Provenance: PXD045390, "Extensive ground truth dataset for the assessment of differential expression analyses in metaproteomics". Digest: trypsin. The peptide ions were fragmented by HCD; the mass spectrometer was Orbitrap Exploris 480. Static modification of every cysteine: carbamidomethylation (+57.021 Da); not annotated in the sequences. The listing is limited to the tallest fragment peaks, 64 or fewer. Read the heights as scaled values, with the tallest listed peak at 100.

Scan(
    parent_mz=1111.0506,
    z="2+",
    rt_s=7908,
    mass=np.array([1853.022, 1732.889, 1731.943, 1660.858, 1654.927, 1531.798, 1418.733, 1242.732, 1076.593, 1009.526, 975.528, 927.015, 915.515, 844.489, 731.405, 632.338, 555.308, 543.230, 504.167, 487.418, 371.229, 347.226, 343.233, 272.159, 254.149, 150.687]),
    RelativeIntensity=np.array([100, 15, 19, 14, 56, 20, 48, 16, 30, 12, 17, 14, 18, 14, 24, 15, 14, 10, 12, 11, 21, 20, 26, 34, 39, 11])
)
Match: SVDGMAEIDQVTAEVESILSK (confidence 0.90)
Mods: none
Chemical formula: C93H157N23O37S
Calculated mass: 2220.0831 Da
Precursor mass error: +1.6 ppm
Explained intensity: 37%
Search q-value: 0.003
Observed mass: 2220.087 Da
Residues the ladder does not order: S1-A6, D9-V11, A13-I18, L19-K21
Matched peaks:
254.15	int(VTA-H2O)
272.16	int(VTA)
347.23	y3
543.23	b6-H2O
975.53	y9
1076.59	y10
1418.73	y13
1531.80	y14
1660.86	y15